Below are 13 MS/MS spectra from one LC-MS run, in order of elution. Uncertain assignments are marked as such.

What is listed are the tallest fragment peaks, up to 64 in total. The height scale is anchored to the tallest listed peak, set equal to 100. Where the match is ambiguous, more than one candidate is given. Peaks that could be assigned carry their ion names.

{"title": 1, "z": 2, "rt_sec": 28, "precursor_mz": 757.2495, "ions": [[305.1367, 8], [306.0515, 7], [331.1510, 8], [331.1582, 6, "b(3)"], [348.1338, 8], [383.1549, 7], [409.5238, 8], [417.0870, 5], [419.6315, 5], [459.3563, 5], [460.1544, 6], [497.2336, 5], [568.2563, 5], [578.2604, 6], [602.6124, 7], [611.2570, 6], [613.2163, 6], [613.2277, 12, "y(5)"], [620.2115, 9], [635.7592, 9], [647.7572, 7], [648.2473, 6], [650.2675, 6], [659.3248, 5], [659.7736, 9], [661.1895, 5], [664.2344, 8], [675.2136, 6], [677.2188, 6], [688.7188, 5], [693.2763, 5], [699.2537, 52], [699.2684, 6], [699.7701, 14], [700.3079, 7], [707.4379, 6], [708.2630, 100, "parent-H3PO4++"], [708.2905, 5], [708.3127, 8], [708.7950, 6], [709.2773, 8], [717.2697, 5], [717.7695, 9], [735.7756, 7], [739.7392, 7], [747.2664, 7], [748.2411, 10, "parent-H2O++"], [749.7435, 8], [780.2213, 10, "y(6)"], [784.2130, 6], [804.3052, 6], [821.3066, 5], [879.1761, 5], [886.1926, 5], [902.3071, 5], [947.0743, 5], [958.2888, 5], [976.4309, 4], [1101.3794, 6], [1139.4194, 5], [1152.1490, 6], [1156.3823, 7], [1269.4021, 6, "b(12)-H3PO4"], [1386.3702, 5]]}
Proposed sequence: KSDGAC[+57.0215]DS[+79.9663]PSS[+79.9663]DK, possible, 45%; or KSDGAC[+57.0215]DS[+79.9663]PS[+79.9663]SDK, unlikely, 30%; or KSDGAC[+57.0215]DSPS[+79.9663]S[+79.9663]DK, unlikely, 10%; or none of these, unlikely, 15%
Protein: Tyrosine-protein kinase BAZ1B (BAZ1B, Q9UIG0); Species: Homo sapiens; Measured neutral mass: 1512.484 Da

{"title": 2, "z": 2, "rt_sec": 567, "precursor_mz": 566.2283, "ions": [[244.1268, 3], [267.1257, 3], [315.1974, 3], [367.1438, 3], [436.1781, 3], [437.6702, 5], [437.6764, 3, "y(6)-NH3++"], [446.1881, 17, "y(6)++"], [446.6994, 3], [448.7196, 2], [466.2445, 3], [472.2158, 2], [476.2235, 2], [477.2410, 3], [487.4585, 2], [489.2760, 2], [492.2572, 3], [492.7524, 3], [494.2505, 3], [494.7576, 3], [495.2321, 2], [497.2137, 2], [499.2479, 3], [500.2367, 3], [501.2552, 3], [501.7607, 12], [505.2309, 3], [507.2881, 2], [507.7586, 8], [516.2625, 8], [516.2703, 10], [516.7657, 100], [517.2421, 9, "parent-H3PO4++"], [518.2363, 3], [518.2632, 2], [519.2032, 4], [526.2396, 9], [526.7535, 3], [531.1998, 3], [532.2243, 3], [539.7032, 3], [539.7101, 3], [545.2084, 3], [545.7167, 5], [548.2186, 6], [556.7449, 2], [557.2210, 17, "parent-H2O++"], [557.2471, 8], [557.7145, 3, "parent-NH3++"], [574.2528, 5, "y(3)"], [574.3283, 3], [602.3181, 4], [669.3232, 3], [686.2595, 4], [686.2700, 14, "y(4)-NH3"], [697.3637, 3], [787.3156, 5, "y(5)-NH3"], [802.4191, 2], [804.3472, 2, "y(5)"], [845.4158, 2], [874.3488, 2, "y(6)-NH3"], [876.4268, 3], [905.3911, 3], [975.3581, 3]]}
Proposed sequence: [-17.0265]-QESTEY[+79.9663]RR, probable, 90%
Calculated monoisotopic mass: 1130.4394 Da; Bond coverage: 3 of 7; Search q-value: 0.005; Protein: Vimentin (VIM, P08670); Species: Homo sapiens; Measured neutral mass: 1130.442 Da

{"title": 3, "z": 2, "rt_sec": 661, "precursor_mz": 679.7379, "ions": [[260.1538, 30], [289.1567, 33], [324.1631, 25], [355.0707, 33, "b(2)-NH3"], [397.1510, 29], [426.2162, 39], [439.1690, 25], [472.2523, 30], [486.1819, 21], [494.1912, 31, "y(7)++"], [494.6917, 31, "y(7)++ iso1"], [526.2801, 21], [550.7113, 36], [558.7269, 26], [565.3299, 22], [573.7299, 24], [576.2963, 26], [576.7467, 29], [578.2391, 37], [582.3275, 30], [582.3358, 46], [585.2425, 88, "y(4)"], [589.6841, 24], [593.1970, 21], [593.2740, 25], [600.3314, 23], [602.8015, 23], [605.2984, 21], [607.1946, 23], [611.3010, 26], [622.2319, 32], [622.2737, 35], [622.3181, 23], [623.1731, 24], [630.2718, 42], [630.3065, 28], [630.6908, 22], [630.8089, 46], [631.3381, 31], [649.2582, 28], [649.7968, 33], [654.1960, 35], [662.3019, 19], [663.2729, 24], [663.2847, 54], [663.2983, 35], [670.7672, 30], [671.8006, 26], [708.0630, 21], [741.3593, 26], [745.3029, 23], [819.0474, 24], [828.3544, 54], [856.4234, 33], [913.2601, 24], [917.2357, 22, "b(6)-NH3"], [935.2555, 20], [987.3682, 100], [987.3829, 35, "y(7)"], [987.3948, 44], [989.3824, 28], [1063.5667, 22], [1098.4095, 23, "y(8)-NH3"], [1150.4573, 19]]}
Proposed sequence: Y[+79.9663]QC[+57.0215]NQC[+57.0215]SYR, probable, 85%; or none of these, unlikely, 15%
Calculated monoisotopic mass: 1357.4581 Da; Bond coverage: 2 of 8; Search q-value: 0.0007; Protein: Zinc finger protein 142 (ZNF142, P52746); Species: Homo sapiens; Measured neutral mass: 1357.461 Da

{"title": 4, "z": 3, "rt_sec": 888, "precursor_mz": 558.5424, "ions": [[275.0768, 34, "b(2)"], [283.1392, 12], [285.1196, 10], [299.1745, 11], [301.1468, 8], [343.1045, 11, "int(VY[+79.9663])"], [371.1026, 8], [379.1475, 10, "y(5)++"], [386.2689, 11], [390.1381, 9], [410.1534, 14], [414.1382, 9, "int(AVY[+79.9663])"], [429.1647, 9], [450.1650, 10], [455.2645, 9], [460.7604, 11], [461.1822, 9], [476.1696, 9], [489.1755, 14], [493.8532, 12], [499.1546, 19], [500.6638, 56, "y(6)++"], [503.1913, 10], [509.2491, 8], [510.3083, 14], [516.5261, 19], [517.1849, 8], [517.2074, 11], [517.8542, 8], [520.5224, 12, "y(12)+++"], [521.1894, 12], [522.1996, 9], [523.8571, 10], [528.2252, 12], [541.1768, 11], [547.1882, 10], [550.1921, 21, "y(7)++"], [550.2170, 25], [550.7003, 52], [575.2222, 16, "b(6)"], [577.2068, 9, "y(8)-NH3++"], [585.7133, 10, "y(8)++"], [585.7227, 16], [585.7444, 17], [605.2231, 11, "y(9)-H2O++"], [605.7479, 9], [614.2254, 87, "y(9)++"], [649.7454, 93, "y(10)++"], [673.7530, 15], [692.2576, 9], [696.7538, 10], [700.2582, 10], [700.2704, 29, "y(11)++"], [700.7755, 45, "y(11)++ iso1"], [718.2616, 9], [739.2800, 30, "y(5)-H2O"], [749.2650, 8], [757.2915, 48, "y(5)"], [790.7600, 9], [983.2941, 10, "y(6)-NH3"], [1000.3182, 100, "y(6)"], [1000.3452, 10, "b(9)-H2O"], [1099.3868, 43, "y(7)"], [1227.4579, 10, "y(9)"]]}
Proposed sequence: NC[+57.0215]TAGAVY[+79.9663]TY[+79.9663]HEK, confident, 99%
Calculated monoisotopic mass: 1672.5994 Da; Bond coverage: 8 of 12; Protein: Nitric oxide synthase-interacting protein (NOSIP, Q9Y314); Species: Homo sapiens; Measured neutral mass: 1672.605 Da

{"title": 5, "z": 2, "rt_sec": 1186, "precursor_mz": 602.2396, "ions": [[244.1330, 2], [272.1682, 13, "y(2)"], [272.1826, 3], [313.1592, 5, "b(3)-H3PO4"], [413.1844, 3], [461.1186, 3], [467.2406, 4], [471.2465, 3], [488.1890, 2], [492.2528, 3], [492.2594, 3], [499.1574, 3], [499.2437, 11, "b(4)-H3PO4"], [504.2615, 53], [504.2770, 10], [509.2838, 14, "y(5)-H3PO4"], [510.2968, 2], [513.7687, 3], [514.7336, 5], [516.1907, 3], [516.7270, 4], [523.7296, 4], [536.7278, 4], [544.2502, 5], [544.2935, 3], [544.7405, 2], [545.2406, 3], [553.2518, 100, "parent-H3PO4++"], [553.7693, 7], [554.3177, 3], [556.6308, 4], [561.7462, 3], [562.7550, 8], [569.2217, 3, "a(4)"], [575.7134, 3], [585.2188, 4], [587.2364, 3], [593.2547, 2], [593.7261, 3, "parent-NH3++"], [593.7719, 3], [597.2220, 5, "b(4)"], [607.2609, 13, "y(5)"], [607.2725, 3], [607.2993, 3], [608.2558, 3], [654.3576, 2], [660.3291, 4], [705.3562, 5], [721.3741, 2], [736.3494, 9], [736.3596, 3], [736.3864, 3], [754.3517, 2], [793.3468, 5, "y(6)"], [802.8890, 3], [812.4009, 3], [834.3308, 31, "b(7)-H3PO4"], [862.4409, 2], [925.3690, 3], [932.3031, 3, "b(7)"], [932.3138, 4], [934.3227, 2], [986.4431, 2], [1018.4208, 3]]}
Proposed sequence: S[+79.9663]RSWPAS[+79.9663]PR, possible, 50%; or SRS[+79.9663]WPAS[+79.9663]PR, possible, 40%
Protein: Prostate tumor-overexpressed gene 1 protein (PTOV1, Q86YD1); Species: Homo sapiens; Measured neutral mass: 1202.465 Da

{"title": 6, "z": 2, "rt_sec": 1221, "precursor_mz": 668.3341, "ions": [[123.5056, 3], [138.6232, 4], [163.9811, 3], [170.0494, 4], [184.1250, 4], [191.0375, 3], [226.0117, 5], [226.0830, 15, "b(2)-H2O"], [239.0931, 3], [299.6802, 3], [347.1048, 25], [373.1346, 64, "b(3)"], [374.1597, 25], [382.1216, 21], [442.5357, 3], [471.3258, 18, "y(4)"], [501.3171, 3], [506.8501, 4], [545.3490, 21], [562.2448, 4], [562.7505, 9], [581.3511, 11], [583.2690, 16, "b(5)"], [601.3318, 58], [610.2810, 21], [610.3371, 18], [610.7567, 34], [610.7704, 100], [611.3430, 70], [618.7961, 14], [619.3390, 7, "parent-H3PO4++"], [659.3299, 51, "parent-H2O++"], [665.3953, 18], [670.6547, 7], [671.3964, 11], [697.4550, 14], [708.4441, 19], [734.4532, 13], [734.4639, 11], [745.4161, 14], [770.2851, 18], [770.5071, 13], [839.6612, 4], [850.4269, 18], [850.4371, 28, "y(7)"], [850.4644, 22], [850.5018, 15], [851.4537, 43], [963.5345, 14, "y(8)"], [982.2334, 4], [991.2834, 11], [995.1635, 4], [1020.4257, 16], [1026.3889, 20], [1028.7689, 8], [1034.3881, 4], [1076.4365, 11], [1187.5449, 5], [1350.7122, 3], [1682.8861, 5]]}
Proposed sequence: ENELPTT[+79.9663]PVKK, possible, 50%; or ENELPT[+79.9663]TPVKK, possible, 40%
Protein: Deformed epidermal autoregulatory factor 1 homolog (DEAF1, O75398); Species: Homo sapiens; Measured neutral mass: 1334.654 Da

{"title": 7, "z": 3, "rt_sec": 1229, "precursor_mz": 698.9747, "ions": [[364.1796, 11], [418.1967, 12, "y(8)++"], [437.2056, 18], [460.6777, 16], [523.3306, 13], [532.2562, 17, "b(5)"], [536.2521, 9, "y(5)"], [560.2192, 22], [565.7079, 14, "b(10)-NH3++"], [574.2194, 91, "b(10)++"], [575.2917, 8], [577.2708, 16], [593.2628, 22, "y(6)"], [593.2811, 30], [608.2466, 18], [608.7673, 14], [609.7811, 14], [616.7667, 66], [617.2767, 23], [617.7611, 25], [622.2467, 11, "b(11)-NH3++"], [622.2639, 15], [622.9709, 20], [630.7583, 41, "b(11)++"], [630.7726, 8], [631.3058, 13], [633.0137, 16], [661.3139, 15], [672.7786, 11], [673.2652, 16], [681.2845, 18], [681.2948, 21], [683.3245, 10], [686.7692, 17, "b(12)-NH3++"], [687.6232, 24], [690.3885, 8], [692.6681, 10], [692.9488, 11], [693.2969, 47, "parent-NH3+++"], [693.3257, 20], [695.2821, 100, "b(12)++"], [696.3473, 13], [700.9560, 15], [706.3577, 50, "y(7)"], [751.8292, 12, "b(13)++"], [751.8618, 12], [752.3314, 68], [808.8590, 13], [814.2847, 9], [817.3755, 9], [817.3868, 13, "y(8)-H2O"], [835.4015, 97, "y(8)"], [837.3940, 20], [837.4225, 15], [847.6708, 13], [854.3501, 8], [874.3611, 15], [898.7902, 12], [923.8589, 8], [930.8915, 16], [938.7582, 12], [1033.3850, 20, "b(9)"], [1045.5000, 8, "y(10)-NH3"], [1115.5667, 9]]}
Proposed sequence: TGVHHY[+79.9663]SGNNIELGTAC[+57.0215]GK, probable, 90%
Calculated monoisotopic mass: 2093.8990 Da; Bond coverage: 7 of 18; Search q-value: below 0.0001; Protein: Large ribosomal subunit protein eL30 (RPL30, P62888); Species: Homo sapiens; Measured neutral mass: 2093.902 Da

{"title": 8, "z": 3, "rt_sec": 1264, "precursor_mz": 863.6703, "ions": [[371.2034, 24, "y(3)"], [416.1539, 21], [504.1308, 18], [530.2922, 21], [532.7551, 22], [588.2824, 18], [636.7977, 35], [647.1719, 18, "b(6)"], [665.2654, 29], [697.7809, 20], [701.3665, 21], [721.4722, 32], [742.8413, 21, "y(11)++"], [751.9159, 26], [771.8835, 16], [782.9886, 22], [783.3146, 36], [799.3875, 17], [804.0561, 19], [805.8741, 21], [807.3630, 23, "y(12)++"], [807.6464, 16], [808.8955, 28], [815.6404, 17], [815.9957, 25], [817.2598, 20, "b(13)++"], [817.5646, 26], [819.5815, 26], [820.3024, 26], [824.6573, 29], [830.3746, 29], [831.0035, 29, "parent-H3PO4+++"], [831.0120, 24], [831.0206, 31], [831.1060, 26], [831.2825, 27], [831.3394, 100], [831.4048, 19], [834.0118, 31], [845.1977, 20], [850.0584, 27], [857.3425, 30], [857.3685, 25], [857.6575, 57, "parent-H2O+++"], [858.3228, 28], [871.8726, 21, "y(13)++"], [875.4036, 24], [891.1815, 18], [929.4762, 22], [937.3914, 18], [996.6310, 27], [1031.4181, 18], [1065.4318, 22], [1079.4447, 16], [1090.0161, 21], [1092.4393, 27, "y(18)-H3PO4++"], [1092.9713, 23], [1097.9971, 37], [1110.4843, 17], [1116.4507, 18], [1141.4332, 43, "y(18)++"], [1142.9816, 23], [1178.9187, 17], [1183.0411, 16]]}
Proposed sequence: GSYGS[+79.9663]DAEEEEY[+79.9663]RQQLSEHSK, possible, 60%; or GSY[+79.9663]GSDAEEEEY[+79.9663]RQQLSEHSK, unlikely, 20%; or none of these, unlikely, 20%
Measured neutral mass: 2587.989 Da

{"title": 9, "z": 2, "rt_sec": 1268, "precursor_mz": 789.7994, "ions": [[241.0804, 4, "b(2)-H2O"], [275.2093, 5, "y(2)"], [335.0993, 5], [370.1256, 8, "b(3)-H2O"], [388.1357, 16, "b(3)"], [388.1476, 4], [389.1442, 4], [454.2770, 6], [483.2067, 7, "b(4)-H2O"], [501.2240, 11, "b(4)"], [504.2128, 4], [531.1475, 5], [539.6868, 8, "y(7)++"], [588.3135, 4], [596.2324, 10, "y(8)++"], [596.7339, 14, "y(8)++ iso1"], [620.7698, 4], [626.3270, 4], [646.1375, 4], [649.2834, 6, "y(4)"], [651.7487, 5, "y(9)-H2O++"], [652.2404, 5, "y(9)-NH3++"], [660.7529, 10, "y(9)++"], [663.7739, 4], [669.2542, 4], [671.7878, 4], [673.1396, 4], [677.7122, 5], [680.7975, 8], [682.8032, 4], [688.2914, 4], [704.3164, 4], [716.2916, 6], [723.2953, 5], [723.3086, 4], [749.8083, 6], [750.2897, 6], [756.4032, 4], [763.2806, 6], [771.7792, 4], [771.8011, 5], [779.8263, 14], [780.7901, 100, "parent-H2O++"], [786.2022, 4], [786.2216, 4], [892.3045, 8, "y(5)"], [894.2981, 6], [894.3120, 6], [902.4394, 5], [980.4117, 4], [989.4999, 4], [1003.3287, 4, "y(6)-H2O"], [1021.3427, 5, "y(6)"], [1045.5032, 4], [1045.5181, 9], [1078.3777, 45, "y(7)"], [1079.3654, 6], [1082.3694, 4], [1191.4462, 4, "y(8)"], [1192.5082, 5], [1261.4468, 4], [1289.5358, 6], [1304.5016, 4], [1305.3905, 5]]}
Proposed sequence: EEELGEY[+79.9663]Y[+79.9663]MKK, confident, 99%
Calculated monoisotopic mass: 1577.5762 Da; Bond coverage: 7 of 10; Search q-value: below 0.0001; Protein: Transcription elongation factor SPT5 (SUPT5H, O00267); Species: Homo sapiens; Measured neutral mass: 1577.584 Da

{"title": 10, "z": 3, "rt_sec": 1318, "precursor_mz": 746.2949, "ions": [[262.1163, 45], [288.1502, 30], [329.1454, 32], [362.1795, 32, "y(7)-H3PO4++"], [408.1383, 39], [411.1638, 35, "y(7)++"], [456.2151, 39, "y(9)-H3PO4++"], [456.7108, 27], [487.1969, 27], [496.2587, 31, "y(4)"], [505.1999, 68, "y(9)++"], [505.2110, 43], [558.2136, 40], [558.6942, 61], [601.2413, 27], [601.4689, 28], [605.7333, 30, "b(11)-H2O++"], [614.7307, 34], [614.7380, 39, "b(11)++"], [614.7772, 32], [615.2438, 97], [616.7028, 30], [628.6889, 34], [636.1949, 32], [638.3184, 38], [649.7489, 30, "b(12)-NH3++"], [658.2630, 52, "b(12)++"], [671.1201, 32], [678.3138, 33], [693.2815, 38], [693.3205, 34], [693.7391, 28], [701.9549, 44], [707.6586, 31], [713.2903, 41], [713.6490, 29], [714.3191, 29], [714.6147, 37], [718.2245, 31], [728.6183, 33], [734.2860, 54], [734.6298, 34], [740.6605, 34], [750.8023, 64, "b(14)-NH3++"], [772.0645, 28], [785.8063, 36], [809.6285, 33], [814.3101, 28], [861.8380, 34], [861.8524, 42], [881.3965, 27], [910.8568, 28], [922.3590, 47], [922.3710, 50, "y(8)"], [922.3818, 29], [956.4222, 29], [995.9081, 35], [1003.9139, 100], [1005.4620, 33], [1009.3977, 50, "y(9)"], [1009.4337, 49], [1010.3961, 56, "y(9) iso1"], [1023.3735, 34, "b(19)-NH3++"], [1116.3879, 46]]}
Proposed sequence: DSTSQHDDDNISTTS[+79.9663]GFSSR, possible, 45%; or DSTSQHDDDNISTT[+79.9663]SGFSSR, unlikely, 5%; or none of these, possible, 50%
Measured neutral mass: 2235.863 Da

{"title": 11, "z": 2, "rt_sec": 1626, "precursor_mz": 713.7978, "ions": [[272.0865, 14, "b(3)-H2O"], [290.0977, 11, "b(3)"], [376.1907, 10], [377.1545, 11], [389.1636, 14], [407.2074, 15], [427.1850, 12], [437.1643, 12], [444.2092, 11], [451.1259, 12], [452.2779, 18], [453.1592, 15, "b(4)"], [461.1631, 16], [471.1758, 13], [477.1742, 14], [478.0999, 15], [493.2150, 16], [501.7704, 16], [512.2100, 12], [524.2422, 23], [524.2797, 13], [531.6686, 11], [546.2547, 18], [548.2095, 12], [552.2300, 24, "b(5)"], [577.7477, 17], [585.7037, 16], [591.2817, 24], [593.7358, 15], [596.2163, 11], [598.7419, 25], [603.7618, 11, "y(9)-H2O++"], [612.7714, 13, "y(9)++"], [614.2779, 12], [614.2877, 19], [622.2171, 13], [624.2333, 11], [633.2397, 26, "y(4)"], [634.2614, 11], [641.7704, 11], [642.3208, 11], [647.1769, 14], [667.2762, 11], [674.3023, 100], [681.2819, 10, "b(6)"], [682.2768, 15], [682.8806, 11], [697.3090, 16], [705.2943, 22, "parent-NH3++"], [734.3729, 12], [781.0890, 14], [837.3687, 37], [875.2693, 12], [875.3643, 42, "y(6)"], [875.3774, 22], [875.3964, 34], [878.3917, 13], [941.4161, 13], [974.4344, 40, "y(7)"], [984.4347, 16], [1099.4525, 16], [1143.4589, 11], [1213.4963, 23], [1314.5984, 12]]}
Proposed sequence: SDSYVELSQY[+79.9663]R, confident, 98%
Calculated monoisotopic mass: 1425.5813 Da; Bond coverage: 6 of 10; Protein: Nuclear cap-binding protein subunit 2 (NCBP2, P52298); Species: Homo sapiens; Measured neutral mass: 1425.581 Da

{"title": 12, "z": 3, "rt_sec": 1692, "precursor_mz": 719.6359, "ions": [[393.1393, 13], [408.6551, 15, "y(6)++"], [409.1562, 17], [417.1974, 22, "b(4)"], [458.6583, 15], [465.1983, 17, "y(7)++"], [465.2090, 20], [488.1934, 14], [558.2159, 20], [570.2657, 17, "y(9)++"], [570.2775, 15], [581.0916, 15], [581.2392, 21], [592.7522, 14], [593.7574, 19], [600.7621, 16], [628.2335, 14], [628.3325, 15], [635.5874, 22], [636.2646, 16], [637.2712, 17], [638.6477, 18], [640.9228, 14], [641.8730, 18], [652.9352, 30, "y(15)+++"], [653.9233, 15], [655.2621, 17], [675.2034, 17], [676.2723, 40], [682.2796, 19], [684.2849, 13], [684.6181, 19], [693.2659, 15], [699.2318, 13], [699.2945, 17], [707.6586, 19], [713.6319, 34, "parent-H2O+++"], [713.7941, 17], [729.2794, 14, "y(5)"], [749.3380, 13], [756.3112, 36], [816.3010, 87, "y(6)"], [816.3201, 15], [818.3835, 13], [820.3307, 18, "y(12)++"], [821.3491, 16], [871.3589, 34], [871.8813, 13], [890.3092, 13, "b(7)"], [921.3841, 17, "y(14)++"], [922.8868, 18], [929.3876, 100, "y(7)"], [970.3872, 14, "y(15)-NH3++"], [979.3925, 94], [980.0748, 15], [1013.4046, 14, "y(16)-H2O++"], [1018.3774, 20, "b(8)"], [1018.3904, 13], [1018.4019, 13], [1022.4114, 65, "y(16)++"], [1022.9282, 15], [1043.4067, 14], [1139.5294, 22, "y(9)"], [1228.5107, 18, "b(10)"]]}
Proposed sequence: LSDTTEY[+79.9663]QPILSSY[+79.9663]SHR, confident, 99%
Calculated monoisotopic mass: 2155.8864 Da; Bond coverage: 10 of 16; Protein: Regulation of nuclear pre-mRNA domain-containing protein 2 (RPRD2, Q5VT52); Species: Homo sapiens; Measured neutral mass: 2155.886 Da

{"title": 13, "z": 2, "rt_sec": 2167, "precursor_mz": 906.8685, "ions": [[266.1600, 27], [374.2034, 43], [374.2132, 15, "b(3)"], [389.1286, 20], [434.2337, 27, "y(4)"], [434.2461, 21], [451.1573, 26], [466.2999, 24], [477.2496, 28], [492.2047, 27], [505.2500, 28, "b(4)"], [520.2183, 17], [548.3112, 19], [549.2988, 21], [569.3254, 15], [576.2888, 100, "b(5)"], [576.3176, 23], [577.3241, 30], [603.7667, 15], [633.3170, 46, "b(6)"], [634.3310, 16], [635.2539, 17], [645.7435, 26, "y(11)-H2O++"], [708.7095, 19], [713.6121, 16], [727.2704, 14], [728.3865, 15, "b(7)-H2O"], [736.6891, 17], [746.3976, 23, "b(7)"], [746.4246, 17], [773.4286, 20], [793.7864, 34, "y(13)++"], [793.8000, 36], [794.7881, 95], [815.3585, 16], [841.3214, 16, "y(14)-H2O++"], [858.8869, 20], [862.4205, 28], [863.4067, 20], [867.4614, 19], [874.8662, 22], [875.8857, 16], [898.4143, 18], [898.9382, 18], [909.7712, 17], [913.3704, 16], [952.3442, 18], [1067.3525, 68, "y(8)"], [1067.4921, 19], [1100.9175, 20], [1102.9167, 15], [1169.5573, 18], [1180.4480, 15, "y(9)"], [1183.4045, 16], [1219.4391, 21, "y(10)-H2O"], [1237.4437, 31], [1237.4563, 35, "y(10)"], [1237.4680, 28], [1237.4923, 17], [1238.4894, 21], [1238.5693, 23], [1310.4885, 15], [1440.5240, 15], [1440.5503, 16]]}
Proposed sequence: LLM[+15.9949]MAGIDDC[+57.0215]Y[+79.9663]TSAR, likely, 70%; or LLMM[+15.9949]AGIDDC[+57.0215]Y[+79.9663]TSAR, unlikely, 25%
Protein: Small ribosomal subunit protein uS5 (RPS2, P15880); Species: Homo sapiens; Measured neutral mass: 1811.722 Da

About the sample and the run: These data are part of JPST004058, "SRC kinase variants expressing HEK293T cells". Organism: Homo sapiens. Experimental condition: strain: HEK293T; material: cell lysate; extract: TiO2 phosphopeptide enrichment. Proteolysis was carried out with trypsin.